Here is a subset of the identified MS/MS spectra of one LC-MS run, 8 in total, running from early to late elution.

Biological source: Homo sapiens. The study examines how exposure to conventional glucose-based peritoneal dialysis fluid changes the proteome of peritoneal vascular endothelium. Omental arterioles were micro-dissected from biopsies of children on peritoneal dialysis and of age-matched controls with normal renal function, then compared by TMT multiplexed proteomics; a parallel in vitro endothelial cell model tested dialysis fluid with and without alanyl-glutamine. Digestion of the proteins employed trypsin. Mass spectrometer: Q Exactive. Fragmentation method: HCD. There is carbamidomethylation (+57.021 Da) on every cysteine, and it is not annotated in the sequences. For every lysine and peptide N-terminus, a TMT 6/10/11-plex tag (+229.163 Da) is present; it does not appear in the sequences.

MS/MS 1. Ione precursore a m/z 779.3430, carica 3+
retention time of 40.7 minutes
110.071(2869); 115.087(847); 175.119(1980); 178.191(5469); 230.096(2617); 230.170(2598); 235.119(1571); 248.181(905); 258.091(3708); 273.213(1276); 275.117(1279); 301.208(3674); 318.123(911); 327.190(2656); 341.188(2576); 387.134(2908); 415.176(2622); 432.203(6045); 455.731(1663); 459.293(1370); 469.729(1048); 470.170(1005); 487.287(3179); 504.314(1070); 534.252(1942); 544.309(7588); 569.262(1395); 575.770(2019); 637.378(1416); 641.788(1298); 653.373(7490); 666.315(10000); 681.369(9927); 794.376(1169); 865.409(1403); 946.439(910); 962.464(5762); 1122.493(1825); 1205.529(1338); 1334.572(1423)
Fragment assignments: 175.119 [y1], 432.203 [y3], 569.262 [y4], 666.315 [y5], 794.376 [y6], 865.409 [y7], 962.464 [y8], 1122.493 [y9], 301.208 [b1], 487.287 [b2], 544.309 [b3], 681.369 [b4], 341.188 [b4^2], 469.729 [b6^2], 534.252 [b7^2], 318.123 [y2-NH3], 415.176 [y3-NH3], 1205.529 [y10-CH4SO], 1334.572 [y11-CH4SO], 273.213 [a1], 459.293 [a2], 653.373 [a4], 230.096 [internal PC-CO], 235.119 [internal HP], 258.091 [internal PC], 387.134 [internal PCE], 110.071 [imm(H)], 230.170 [intact tag]
Potential peptides:
1) AWGHPCEM(ox)CPAQPHPCR (prob. 0.99)
Error: +0.1 ppm | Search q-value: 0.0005 | From protein: Fibrillin-1 (FBN1, P35555) | Residues: 216-232 | Species: Homo sapiens

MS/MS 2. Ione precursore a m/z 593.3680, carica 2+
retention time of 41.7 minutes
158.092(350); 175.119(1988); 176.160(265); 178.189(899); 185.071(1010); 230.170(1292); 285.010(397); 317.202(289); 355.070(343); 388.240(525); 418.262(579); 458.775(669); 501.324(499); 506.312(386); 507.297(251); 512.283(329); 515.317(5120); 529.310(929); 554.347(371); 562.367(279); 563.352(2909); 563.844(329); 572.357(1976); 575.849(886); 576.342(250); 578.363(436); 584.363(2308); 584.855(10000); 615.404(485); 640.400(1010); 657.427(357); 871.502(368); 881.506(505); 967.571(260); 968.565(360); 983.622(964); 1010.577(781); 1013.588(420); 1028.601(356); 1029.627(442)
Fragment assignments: 175.119 [y1], 529.310 [y5], 317.202 [b1], 388.240 [b2], 501.324 [b3], 657.427 [b4], 506.312 [b8^2], 158.092 [y1-NH3], 512.283 [y5-NH3], 640.400 [b4-NH3], 881.506 [b7-NH3], 584.363 [parent-H2O^2], 584.855 [parent-NH3^2], 230.170 [intact tag]
Potential peptides:
1) SALRPSGLR (prob. 0.99)
Error: +1.9 ppm | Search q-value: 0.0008 | From protein: Serine hydroxymethyltransferase, cytosolic (SHMT1, P34896) | Residues: 394-402 | Species: Homo sapiens

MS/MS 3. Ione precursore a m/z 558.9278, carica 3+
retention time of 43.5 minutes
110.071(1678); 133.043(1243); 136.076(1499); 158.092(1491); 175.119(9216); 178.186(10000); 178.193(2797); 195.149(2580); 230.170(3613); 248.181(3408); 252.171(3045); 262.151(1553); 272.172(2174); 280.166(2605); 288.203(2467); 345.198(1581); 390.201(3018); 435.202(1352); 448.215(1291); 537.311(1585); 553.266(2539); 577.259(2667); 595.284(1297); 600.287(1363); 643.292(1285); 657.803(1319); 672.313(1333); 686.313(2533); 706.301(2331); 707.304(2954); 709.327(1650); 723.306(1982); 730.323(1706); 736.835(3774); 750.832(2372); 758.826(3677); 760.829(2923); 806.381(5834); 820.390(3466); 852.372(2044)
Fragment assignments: 175.119 [y1], 448.215 [y4], 595.284 [y5], 709.327 [y6], 806.381 [y7], 643.292 [y10^2], 390.201 [b1], 553.266 [b2], 435.202 [b4^2], 657.803 [b8^2], 686.313 [b9^2], 750.832 [b10^2], 158.092 [y1-NH3], 852.372 [b4-NH3], 577.259 [internal YCRP], 133.043 [imm(C(cam))], 136.076 [imm(Y)], 230.170 [intact tag]
Potential peptides:
1) CYCRPNFSGER (prob. 0.99)
Error: +0.6 ppm | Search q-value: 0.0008 | From protein: Laminin subunit alpha-5 (LAMA5, O15230) | Residues: 447-457 | Species: Homo sapiens

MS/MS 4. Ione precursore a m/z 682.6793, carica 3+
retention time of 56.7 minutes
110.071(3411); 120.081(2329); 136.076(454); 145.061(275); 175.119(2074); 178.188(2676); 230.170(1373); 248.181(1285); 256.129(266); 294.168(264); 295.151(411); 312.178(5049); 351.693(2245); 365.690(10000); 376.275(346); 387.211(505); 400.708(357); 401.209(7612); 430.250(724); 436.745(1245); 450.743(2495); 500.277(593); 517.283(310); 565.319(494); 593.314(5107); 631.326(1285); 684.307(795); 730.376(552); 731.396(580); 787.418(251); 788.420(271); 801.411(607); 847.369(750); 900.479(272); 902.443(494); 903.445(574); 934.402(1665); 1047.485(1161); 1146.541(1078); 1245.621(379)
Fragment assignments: 175.119 [y1], 312.178 [y2], 684.307 [y6], 847.369 [y7], 934.402 [y8], 1047.485 [y9], 1245.621 [y11], 430.250 [b2], 593.314 [b3], 730.376 [b4], 365.690 [b4^2], 801.411 [b5], 401.209 [b5^2], 900.479 [b6], 450.743 [b6^2], 500.277 [b7^2], 294.168 [y2-H2O], 295.151 [y2-NH3], 565.319 [a3], 110.071 [imm(H)], 136.076 [imm(Y)], 230.170 [intact tag]
Potential peptides:
1) EAYHAVVLSYGAEDHR (prob. 0.99)
Error: -0.4 ppm | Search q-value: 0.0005 | From protein: NADPH:adrenodoxin oxidoreductase, mitochondrial (FDXR, P22570) | Residues: 124-139 | Species: Homo sapiens

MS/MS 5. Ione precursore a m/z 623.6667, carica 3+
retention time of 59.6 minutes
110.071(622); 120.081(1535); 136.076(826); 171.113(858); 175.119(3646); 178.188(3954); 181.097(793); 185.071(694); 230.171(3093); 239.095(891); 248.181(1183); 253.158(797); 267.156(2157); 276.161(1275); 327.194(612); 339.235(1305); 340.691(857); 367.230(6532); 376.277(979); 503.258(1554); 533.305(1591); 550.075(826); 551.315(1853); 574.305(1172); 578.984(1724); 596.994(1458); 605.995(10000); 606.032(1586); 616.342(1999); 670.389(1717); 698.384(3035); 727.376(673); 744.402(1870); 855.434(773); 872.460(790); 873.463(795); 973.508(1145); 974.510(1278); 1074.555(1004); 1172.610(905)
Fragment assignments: 175.119 [y1], 503.258 [y4], 616.342 [y5], 744.402 [y6], 872.460 [y7], 973.508 [y8], 1074.555 [y9], 367.230 [b1], 551.315 [b3], 276.161 [b3^2], 698.384 [b4], 727.376 [y6-NH3], 855.434 [y7-NH3], 533.305 [b3-H2O], 267.156 [b3-H2O^2], 340.691 [b4-H2O^2], 339.235 [a1], 670.389 [a4], 110.071 [imm(H)], 120.081 [imm(F)], 230.171 [intact tag], 873.463 [y7 13C], 974.510 [y8 13C]
Potential peptides:
1) HPSFPTTQQLNVDR (prob. 0.99)
Error: +2.1 ppm | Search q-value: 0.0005 | From protein: Nidogen-2 (NID2, Q14112) | Residues: 715-728 | Species: Homo sapiens

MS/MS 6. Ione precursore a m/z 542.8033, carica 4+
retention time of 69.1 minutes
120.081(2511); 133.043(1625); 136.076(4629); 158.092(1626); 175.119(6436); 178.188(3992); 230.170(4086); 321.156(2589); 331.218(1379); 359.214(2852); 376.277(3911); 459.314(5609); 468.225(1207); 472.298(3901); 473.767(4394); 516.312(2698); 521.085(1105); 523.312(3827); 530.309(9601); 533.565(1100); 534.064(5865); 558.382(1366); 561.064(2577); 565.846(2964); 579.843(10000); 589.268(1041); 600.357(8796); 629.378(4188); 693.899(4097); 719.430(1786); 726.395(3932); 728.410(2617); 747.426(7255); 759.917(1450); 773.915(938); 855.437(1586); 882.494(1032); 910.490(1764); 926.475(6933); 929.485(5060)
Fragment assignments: 376.277 [y1], 523.312 [y2], 359.214 [b1], 589.268 [b3], 473.767 [b4^2], 530.309 [b5^2], 579.843 [b6^2], 629.378 [b7^2], 693.899 [b8^2], 773.915 [b9^2], 459.314 [y2-CH4SO], 558.382 [y3-CH4SO], 331.218 [a1], 133.043 [imm(C(cam))], 230.170 [intact tag]
Potential peptides:
1) EDDKLVVECVM(ox)K (prob. 0.99)
Error: +0.2 ppm | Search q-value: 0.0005 | From protein: Fatty acid-binding protein, adipocyte (FABP4, P15090) | Residues: 110-121 | Species: Homo sapiens

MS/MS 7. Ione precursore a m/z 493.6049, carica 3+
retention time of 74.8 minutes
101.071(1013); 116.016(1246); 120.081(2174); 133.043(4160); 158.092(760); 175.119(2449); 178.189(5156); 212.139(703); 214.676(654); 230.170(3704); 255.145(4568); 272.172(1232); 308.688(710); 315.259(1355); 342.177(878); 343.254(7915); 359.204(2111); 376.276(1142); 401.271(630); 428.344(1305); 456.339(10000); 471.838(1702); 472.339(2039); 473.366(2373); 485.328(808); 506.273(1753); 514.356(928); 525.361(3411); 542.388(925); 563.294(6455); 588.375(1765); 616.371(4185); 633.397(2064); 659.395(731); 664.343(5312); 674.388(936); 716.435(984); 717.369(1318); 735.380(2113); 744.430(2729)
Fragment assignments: 175.119 [y1], 272.172 [y2], 359.204 [y3], 506.273 [y4], 563.294 [y5], 664.343 [y6], 735.380 [y7], 343.254 [b1], 456.339 [b2], 616.371 [b3], 744.430 [b4], 158.092 [y1-NH3], 255.145 [y2-NH3], 342.177 [y3-NH3], 717.369 [y7-H2O], 315.259 [a1], 428.344 [a2], 588.375 [a3], 716.435 [a4], 101.071 [imm(Q)], 120.081 [imm(F)], 133.043 [imm(C(cam))], 230.170 [intact tag]
Potential peptides:
1) LICQATGFSPR (prob. 0.99)
Error: +1.0 ppm | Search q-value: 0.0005

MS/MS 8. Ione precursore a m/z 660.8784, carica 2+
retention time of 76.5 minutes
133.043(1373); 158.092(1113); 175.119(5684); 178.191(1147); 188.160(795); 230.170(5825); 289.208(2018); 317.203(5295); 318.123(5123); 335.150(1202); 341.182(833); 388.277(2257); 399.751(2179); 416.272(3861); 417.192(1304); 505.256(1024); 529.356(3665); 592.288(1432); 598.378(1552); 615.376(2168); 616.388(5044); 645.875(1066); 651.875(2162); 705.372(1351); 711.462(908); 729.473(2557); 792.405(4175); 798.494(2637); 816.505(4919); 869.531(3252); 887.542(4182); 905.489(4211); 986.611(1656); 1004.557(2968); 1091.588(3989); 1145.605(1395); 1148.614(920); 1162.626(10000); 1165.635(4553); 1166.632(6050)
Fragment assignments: 175.119 [y1], 335.150 [y2], 505.256 [y4], 592.288 [y5], 705.372 [y6], 792.405 [y7], 905.489 [y8], 1004.557 [y9], 317.203 [b1], 416.272 [b2], 529.356 [b3], 616.388 [b4], 729.473 [b5], 816.505 [b6], 887.542 [b7], 986.611 [b8], 158.092 [y1-NH3], 318.123 [y2-NH3], 417.192 [y3-NH3], 598.378 [b4-H2O], 711.462 [b5-H2O], 798.494 [b6-H2O], 869.531 [b7-H2O], 289.208 [a1], 388.277 [a2], 651.875 [parent-H2O^2], 133.043 [imm(C(cam))], 230.170 [intact tag]
Potential peptides:
1) SVLSLSAVCR (prob. 0.99)
Error: -0.9 ppm | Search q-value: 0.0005 | From protein: F-box only protein 7 (FBXO7, Q9Y3I1) | Residues: 351-360 | Species: Homo sapiens